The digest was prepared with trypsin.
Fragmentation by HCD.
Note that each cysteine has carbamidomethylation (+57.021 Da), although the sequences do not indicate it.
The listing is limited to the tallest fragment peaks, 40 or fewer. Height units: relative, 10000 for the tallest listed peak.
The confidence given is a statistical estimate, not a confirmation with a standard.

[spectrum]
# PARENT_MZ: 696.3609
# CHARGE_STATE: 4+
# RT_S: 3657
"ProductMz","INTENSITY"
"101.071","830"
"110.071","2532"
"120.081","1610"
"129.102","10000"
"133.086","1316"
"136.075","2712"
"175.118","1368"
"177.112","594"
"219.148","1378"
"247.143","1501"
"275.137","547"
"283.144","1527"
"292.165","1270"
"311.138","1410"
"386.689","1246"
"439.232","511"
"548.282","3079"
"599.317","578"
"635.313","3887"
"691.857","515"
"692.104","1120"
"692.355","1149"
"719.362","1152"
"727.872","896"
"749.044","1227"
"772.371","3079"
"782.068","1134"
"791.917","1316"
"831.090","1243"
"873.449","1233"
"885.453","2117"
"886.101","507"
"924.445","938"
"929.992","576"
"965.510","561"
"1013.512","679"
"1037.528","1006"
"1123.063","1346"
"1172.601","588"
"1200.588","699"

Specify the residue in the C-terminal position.
Arginine (R)

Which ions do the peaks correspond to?
  175.118 y1
  548.282 y4
  635.313 y5
  772.371 y6
  386.689 y6(2+)
  885.453 y7
  1013.512 y8
  599.317 y10(2+)
  727.872 y12(2+)
  791.917 y13(2+)
  873.449 y14(2+)
  929.992 y15(2+)
  965.510 y16(2+)
  1123.063 y19(2+)
  749.044 y19(3+)
  1172.601 y20(2+)
  782.068 y20(3+)
  831.090 y21(3+)
  292.165 b2
  439.232 b3
  924.445 b8
  1037.528 b9
  1200.588 b10
  719.362 y12-NH3(2+)
  275.137 b2-NH3
  691.857 parent-H2O(4+)
  692.104 parent-NH3(4+)
  219.148 int(FV-CO)
  247.143 int(FV)
  283.144 int(YF-CO)
  311.138 int(YF)
  101.071 immonium Q
  110.071 immonium H
  120.081 immonium F
  136.075 immonium Y
  692.355 parent-NH3(4+) iso1

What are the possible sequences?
{"KYFVGEEALYKQEALQLHSPFER": 0.99}